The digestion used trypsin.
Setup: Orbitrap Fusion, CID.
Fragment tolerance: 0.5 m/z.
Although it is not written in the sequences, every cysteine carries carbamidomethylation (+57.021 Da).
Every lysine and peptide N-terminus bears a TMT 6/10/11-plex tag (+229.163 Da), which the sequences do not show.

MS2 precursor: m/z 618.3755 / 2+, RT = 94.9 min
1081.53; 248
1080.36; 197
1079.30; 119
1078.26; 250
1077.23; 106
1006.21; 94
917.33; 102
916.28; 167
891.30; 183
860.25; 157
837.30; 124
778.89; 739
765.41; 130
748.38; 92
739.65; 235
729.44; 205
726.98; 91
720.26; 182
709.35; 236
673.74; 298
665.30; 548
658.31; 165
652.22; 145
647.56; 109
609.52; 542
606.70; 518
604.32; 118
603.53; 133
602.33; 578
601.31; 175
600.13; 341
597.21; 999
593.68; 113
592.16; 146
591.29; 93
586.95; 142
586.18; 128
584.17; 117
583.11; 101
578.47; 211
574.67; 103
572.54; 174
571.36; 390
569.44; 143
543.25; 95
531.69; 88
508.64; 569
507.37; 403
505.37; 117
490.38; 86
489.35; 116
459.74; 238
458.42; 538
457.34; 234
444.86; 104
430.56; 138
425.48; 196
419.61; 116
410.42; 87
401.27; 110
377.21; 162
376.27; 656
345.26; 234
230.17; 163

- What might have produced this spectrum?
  {"DLISAMK": "almost certain"}

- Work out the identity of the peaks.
  - y1, 376.27
- y2, 507.37
- y3, 578.47
- y4, 665.30
- b1, 345.26
- b2, 458.42
- b3, 571.36
- b4, 658.31
- b5, 729.44
- y2-H2O, 489.35
- a3, 543.25
- parent-H2O^2, 609.52
- y1 13C, 377.21
- b3 13C, 572.54

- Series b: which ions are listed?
  b1, b2, b3, b4 and b5.